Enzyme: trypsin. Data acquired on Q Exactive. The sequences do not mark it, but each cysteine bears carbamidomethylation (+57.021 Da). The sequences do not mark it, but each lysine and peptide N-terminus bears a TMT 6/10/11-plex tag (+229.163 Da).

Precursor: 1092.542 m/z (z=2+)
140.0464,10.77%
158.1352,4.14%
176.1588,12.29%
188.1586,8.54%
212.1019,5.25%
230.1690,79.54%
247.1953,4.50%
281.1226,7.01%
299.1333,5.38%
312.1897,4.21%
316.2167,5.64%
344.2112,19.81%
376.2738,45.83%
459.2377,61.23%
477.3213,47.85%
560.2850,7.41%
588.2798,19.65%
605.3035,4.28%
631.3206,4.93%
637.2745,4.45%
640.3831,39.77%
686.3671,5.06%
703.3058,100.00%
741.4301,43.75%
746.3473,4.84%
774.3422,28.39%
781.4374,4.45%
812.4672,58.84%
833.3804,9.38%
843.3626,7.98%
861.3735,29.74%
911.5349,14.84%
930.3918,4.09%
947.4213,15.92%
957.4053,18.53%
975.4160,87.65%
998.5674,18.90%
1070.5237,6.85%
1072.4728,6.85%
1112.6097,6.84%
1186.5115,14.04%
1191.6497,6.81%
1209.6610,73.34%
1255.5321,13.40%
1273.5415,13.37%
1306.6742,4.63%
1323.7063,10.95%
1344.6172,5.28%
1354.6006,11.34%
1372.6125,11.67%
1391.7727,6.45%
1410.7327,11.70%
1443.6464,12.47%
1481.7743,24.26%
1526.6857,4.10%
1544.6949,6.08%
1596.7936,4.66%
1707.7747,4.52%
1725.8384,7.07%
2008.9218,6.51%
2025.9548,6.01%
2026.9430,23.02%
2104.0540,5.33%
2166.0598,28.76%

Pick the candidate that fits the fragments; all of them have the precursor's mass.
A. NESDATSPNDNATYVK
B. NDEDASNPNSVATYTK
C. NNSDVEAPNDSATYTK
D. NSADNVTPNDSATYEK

Candidate B, NDEDASNPNSVATYTK. The number of matched b and y ions is 4 for A, 27 for B, 10 for C and 3 for D.

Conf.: very high
Peak assignments: 212.1019 int(NP) | 230.1690 intact tag | 281.1226 int(SNP-H2O) | 299.1333 int(SNP) | 316.2167 a1 | 344.2112 b1 | 376.2738 y1 | 459.2377 b2 | 477.3213 y2 | 560.2850 a3 | 588.2798 b3 | 640.3831 y3 | 703.3058 b4 | 741.4301 y4 | 746.3473 a5 | 774.3422 b5 | 812.4672 y5 | 833.3804 a6 | 843.3626 b6-H2O | 861.3735 b6 | 911.5349 y6 | 947.4213 a7 | 957.4053 b7-H2O | 975.4160 b7 | 998.5674 y7 | 1072.4728 b8 | 1112.6097 y8 | 1186.5115 b9 | 1191.6497 y9-H2O | 1209.6610 y9 | 1255.5321 b10-H2O | 1273.5415 b10 | 1306.6742 y10-NH3 | 1323.7063 y10 | 1344.6172 a11 | 1354.6006 b11-H2O | 1372.6125 b11 | 1410.7327 y11 | 1443.6464 b12 | 1481.7743 y12 | 1526.6857 b13-H2O | 1544.6949 b13 | 1596.7936 y13 | 1725.8384 y14